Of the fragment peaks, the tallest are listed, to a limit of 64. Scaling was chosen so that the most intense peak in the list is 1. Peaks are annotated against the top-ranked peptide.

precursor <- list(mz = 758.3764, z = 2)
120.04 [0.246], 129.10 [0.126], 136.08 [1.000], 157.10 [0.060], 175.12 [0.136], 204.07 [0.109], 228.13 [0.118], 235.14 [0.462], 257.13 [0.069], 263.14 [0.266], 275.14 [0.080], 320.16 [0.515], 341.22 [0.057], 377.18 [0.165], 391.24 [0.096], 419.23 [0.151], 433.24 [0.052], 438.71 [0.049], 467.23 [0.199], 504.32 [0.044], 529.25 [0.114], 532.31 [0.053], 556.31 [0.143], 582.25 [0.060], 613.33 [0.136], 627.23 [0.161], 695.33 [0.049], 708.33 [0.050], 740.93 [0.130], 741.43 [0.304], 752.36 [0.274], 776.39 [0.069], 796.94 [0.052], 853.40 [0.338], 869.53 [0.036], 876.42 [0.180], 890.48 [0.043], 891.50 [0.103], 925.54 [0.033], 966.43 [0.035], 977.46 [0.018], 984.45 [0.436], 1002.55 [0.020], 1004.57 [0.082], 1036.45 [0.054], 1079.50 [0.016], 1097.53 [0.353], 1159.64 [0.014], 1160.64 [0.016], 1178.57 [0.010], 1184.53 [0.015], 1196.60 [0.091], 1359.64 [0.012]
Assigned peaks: 175.12 y1, 467.23 y3, 582.25 y4, 695.33 y5, 752.36 y6, 853.40 y7, 984.45 y8, 1097.53 y9, 1196.60 y10, 157.10 b2, 320.16 b3, 419.23 b4, 532.31 b5, 966.43 y8-18, 129.10 a2, 391.24 a4, 504.32 a5, 136.08 imm Y
Candidates:
* GVYVLMTGLDYER 99%
Modifications: none
Monoisotopic mass: 1514.7439 Da
Precursor mass error: -3.7 ppm
Explained intensity: 54%
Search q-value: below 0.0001
Measured neutral mass: 1514.738 Da
Probable co-eluting peptide: YVNLGIEPPKGVLLYGPPGTGK/3 at m/z 757.09, with 263.14 b2, 377.18 b3, 556.31 y6, 613.33 y7, 776.39 y8, 1002.55 y10

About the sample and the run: The biological source of the sample is Caenorhabditis elegans. Recorded for this sample: material: whole worms; extract: tryptic digest of worm lysate. The proteins were cleaved with trypsin. Recorded on Q Exactive.